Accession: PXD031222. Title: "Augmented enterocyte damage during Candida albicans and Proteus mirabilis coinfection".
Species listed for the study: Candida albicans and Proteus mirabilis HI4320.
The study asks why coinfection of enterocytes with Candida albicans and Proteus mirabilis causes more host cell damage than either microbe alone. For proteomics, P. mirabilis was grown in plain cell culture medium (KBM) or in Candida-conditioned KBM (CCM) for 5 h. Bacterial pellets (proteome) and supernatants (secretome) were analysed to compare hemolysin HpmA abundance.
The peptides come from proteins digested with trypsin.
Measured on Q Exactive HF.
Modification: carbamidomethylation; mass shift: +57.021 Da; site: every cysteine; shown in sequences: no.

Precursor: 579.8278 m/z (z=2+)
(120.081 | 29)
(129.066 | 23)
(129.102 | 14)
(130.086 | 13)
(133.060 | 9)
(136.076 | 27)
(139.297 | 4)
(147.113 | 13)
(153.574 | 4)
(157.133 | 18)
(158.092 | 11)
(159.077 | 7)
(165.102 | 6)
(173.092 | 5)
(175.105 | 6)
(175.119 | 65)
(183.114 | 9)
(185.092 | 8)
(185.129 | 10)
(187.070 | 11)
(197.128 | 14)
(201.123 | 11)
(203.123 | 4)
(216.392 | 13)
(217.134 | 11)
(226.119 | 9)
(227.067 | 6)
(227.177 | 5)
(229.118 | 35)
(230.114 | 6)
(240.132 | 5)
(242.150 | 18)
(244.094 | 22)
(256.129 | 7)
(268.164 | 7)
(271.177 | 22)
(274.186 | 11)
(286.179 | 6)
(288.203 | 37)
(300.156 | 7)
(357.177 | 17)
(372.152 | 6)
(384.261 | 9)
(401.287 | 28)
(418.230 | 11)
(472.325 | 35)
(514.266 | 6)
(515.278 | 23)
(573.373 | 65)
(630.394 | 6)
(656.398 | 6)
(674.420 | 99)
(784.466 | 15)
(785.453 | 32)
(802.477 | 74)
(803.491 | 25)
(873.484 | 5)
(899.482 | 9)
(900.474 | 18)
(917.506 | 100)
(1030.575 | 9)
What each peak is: 129.066: b2+, 157.133: int(AL-CO), 158.092: y1-NH3+, 173.092: int(TA), 175.119: y1+, 185.129: int(AL), 201.123: int(LD-CO), 227.177: int(II), 229.118: int(LD), 230.114: int(QT), 242.150: b3+, 244.094: int(DQ), 271.177: y2-NH3+, 288.203: y2+, 300.156: int(ALD), 357.177: b4+, 384.261: y3-NH3+, 401.287: y3+, 472.325: y4+, 573.373: y5+, 674.420: y6+, 784.466: y7-H2O+, 785.453: y7-NH3+, 802.477: y7+, 900.474: y8-NH3+, 917.506: y8+
Peptide candidates:
  GALDQTTAIIR (confidence 0.99)
Error: +0.5 ppm
Bonds covered: 9 of 10
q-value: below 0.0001
From protein: Phosphate acetyltransferase (pta, B4EZE0)
Location: 47-57
Order not shown by the fragments: G1-A2